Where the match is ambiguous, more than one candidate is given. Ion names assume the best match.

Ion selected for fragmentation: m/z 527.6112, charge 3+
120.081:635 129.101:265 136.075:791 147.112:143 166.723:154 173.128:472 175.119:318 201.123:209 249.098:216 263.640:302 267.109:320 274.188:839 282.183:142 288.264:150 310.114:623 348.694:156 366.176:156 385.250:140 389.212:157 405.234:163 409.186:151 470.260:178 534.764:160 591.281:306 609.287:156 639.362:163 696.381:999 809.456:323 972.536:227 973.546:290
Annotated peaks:
m/z 175.119: y1+
m/z 274.188: y2+
m/z 389.212: y3+
m/z 263.640: y4++
m/z 639.362: y5+
m/z 696.381: y6+
m/z 348.694: y6++
m/z 809.456: y7+
m/z 405.234: y7++
m/z 972.536: y8+
m/z 470.260: y12+++
m/z 310.114: b2+
m/z 409.186: b3+
m/z 609.287: b5+
m/z 591.281: b5-H2O+
m/z 173.128: internal VT-CO
m/z 201.123: internal VT
m/z 366.176: internal LHD
m/z 136.075: imm Y
Peptide: (+43.01)-EHVTVYLGLHDVR [tentative, 60%] or something else [tentative, 40%]
Precursor neutral mass: 1579.812 Da

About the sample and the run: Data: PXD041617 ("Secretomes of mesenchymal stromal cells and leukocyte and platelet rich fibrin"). Sample species: Homo sapiens. The sample: material: L-PRF conditioned medium; extract: conditioned medium, 3 kDa ultrafiltration. Digestion was done with trypsin. For these measurements the instrument was LTQ Orbitrap Elite and fragmentation was done by HCD.